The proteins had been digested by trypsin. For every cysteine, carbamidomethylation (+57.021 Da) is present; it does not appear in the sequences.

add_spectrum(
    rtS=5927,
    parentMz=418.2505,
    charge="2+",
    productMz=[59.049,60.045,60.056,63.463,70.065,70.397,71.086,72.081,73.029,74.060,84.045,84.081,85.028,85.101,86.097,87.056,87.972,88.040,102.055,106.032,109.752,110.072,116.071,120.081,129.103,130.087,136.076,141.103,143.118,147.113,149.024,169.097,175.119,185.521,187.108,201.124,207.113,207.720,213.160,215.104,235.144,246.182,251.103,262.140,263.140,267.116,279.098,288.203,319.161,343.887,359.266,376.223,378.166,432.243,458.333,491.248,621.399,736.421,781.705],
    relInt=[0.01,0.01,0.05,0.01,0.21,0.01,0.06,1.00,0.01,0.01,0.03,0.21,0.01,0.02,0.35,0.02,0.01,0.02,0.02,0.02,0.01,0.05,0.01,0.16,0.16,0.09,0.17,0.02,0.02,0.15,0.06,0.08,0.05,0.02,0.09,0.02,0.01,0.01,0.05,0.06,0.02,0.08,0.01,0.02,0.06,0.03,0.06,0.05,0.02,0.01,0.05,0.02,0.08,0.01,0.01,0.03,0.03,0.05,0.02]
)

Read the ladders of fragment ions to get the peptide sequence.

With m/z 418.2505 and charge 2+, the precursor has a neutral mass of 834.486 Da.

Beginning at water plus a proton (19.018), read the y ions from the C-terminus:
y1 147.113: +128.095 = K
y2 246.182: +99.069 = V
y3 359.266: +113.084 = L/I
y4 458.333: +99.067 = V
y5 621.399: +163.066 = Y
y6 736.421: +115.022 = D
From the final y ion to the full peptide (MH+): 99.07 = V

In the b series, reading runs from the N-terminus and begins at a proton (1.007):
b2 215.104: +214.097 = tentatively D + V, order unknown
b3 378.166: +163.062 = Y

Peptide matched to the spectrum: VDYVIVK, computed mass 834.485 Da. The masses do not tell L from I, so that choice is not read from the ladders.

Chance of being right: 99%
Identified fragments: 72.081 is imm V | 84.081 is imm K-NH3 | 86.097 is imm L/I | 88.040 is imm D | 129.103 is y(1)-H2O | 130.087 is y(1)-NH3 | 136.076 is imm Y | 147.113 is y(1) | 187.108 is a(2) | 213.160 is int(VI) | 215.104 is b(2) | 235.144 is int(YV-CO) | 246.182 is y(2) | 251.103 is int(DY-CO) | 263.140 is int(YV) | 279.098 is int(DY) | 359.266 is y(3) | 376.223 is int(YVI) | 378.166 is b(3) | 458.333 is y(4) | 491.248 is int(DYVI) | 621.399 is y(5) | 736.421 is y(6)